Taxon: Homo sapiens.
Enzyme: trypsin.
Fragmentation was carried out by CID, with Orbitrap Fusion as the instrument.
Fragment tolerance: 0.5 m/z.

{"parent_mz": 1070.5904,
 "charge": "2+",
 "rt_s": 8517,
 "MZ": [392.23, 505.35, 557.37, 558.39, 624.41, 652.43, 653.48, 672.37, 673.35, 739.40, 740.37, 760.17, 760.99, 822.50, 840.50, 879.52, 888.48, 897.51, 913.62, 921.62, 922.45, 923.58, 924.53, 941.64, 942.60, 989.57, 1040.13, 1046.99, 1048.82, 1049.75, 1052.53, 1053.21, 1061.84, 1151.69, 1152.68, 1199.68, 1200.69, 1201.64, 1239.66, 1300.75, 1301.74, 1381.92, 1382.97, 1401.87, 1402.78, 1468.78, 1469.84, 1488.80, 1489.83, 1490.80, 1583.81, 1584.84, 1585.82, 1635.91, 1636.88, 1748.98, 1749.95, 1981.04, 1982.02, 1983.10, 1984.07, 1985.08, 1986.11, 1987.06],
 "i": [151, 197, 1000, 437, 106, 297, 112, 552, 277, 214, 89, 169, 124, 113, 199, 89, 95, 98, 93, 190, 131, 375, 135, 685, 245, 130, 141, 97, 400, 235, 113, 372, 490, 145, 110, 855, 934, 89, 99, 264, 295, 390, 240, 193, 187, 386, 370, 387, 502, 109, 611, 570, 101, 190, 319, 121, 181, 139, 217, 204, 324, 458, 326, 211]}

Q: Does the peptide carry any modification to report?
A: Yes, it carries a TMTpro tag on the N-terminus.

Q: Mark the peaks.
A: 557.37 is y5 | 672.37 is y6 | 888.48 is y8 | 989.57 is y9 | 1199.68 is y11 | 1300.75 is y12 | 1401.87 is y13 | 1488.80 is y14 | 1635.91 is y15 | 1748.98 is y16 | 392.23 is b1 | 505.35 is b2 | 652.43 is b3 | 739.40 is b4 | 840.50 is b5 | 941.64 is b6 | 1151.69 is b8 | 1468.78 is b11 | 1583.81 is b12 | 822.50 is b5-H2O | 923.58 is b6-H2O | 624.41 is a3 | 913.62 is a6 | 1061.84 is parent-H2O^2 | 558.39 is y5 iso1 | 653.48 is b3 iso1 | 673.35 is y6 iso1 | 740.37 is b4 iso1 | 924.53 is b6-H2O iso1 | 942.60 is b6 iso1 | 1152.68 is b8 iso1 | 1402.78 is y13 iso1 | 1469.84 is b11 iso1 | 1584.84 is b12 iso1

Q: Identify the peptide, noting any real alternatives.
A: [TMTpro]-SLFSTTPLTTDDGVLLR
Match confidence: secure